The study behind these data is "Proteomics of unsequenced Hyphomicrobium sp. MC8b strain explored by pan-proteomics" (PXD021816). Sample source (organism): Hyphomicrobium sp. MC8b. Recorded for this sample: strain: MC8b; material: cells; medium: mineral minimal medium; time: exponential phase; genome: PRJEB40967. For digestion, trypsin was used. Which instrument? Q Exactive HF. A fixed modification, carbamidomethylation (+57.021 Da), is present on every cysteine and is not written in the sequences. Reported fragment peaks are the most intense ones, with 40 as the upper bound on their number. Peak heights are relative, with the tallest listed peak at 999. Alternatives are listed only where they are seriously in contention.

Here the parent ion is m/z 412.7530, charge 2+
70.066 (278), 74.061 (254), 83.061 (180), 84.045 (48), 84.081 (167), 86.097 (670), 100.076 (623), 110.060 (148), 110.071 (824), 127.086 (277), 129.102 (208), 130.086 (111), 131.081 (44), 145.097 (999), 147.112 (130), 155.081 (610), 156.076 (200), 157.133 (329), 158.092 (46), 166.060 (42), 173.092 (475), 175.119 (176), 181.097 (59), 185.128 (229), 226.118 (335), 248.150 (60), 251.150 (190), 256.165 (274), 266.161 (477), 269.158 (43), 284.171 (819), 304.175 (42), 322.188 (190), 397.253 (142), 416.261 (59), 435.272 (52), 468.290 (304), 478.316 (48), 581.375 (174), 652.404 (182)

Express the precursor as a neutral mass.
823.491 Da, found by subtracting 1.00728 from the m/z and multiplying the difference by 2.

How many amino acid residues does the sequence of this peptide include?
Length: 8 residues.

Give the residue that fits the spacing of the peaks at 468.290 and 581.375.
The spacing comes out at 113.085. That corresponds to leucine or isoleucine (L/I), residue mass 113.084.

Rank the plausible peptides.
ATALAIHK
Match probability: 99%
Close rivals: nothing close

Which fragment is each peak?
74.06 immonium T
84.08 immonium K-17
86.10 immonium L/I
110.07 immonium H
129.10 y1-18
130.09 y1-17
145.10 a2
147.11 y1
155.08 b2-18
157.13 internal AL-28
173.09 b2
185.13 internal AL
226.12 b3-18
251.15 internal IH
256.17 internal ALA
266.16 y2-18
284.17 y2
322.19 internal AIH
397.25 y3
435.27 internal LAIH
468.29 y4
581.38 y5